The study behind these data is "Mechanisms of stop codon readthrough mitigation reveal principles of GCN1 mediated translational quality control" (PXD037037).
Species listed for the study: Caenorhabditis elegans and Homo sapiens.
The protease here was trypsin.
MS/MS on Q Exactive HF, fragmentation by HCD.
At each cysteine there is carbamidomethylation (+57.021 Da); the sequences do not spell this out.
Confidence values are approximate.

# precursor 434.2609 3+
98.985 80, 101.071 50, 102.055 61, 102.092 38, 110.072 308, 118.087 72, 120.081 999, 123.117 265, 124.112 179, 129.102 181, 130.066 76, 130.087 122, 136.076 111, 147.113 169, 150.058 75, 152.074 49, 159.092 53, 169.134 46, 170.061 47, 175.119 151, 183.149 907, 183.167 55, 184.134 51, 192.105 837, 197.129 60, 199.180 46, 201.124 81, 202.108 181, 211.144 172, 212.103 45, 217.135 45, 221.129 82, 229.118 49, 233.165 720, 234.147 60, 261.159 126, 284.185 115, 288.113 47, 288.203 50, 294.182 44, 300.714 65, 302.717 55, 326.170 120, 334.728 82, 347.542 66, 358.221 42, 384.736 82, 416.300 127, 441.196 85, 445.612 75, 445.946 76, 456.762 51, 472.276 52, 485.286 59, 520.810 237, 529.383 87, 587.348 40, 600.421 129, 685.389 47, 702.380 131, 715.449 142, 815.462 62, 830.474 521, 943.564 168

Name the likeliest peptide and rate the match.
IFPIDDALLRK
Certainty: 0.99
Runners-up: none in contention

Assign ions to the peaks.
147.11 y1
416.30 y3
529.38 y4
600.42 y5
300.71 y5(2+)
715.45 y6
830.47 y7
943.56 y8
520.81 y9(2+)
347.54 y9(3+)
261.16 b2
129.10 y1-H2O
130.09 y1-NH3
233.17 a2
326.17 int(PID)
441.20 int(PIDD)
120.08 imm(F)